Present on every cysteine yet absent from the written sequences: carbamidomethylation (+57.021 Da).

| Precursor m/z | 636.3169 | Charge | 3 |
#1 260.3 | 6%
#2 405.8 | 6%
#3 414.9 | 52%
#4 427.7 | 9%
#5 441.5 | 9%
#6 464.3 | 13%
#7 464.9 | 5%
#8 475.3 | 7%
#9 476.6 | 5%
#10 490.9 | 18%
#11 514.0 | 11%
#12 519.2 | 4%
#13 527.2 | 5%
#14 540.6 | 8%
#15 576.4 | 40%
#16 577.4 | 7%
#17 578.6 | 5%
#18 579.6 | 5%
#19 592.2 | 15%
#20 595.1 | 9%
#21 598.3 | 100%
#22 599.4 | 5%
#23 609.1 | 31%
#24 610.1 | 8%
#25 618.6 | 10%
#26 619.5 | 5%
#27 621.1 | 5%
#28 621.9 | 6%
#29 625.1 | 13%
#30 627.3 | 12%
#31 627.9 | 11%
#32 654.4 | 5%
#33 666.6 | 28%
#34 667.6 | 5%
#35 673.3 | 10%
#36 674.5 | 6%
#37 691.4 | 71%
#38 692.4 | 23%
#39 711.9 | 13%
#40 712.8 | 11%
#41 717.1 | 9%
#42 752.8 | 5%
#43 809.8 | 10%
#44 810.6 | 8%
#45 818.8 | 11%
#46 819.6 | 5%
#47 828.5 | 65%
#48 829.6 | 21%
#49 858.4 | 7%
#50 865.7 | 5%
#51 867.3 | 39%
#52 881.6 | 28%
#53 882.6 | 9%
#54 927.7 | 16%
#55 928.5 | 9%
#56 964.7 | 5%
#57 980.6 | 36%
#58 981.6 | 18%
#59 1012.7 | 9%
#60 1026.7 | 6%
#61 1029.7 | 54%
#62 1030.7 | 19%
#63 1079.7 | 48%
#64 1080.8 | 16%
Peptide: N(+0.98)GVGRPEGIVVHDTANDR - 0.90
Mods: deamidation on N1
Elemental formula: C78H127N27O29
Calculated mass: 1905.9293 Da
Precursor error: -0.2 ppm
Matched intensity: 71%
Cleavages seen: 11 of 17
Neutral mass: 1905.929 Da
What each peak is: 414.9 [y7++], 441.5 [b9++], 475.3 [y4], 490.9 [b10++], 514.0 [y9++], 576.4 [y5], 577.4 [y5 isotope], 598.3 [y17+++], 609.1 [b12++], 654.4 [y12-H2O++], 666.6 [b13++], 691.4 [y6], 692.4 [y6 isotope], 711.9 [y13++], 717.1 [b14++], 752.8 [b15++], 809.8 [b16++ or y15-H2O++], 818.8 [y15++], 828.5 [y7], 829.6 [y7 isotope], 867.3 [b17++], 881.6 [b9], 882.6 [b9 isotope], 927.7 [y8], 928.5 [y8 isotope], 980.6 [b10], 981.6 [b10 isotope], 1026.7 [y9], 1079.7 [b11], 1080.8 [b11 isotope]

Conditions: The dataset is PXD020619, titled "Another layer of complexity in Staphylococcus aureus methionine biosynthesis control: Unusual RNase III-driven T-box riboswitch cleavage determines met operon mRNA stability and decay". The sample material stems from Staphylococcus aureus subsp. aureus str. Newman. The protease here was trypsin. How were the ions fragmented? By CID. Fragment masses are of low resolution, good to about 0.5 m/z.